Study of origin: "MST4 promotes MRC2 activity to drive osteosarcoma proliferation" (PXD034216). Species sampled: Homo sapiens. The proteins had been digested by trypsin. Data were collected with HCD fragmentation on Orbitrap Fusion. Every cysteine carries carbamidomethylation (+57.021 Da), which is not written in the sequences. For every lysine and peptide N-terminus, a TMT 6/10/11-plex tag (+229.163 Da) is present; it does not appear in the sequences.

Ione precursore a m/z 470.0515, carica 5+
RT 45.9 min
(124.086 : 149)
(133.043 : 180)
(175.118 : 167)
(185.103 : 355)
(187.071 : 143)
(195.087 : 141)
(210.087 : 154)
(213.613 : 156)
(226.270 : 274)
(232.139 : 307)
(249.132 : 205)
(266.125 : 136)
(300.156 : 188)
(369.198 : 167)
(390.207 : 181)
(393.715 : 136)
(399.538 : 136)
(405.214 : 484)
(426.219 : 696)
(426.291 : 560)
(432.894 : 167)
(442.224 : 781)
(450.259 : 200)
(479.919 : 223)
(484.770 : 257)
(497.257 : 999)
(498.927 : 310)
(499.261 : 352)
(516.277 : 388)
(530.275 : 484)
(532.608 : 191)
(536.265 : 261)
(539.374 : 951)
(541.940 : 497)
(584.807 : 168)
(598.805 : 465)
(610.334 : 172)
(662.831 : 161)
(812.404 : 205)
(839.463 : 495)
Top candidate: REEAALCHQLGELLAGHGR
Probability correct: 0.99
Mods: only the fixed ones
Calculated monoisotopic mass: 2345.2225 Da
Mass error: -0.6 ppm
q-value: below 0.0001
Protein: Tonsoku-like protein (TONSL, Q96HA7)
Location: 24-42
Marked peaks:
| m/z | ion |
|---|---|
| 133.04 | imm(C(cam)) |
| 175.12 | y1 |
| 185.10 | y3++ |
| 187.07 | GE internal |
| 195.09 | GH internal |
| 213.61 | y4++ |
| 232.14 | y2 |
| 249.13 | y5++ |
| 266.13 | HQ internal |
| 300.16 | LGE internal |
| 369.20 | y3 |
| 393.72 | b5++ |
| 399.54 | b8+++ |
| 426.22 | y4 |
| 442.22 | b9+++ |
| 450.26 | b6++ |
| 479.92 | b10+++ |
| 497.26 | y5 |
| 498.93 | b11+++ |
| 499.26 | b11+++ iso1 |
| 530.28 | b7++ |
| 541.94 | b12+++ |
| 598.81 | b8++ |
| 610.33 | y6 |
| 662.83 | b9++ |
| 812.40 | b12++ |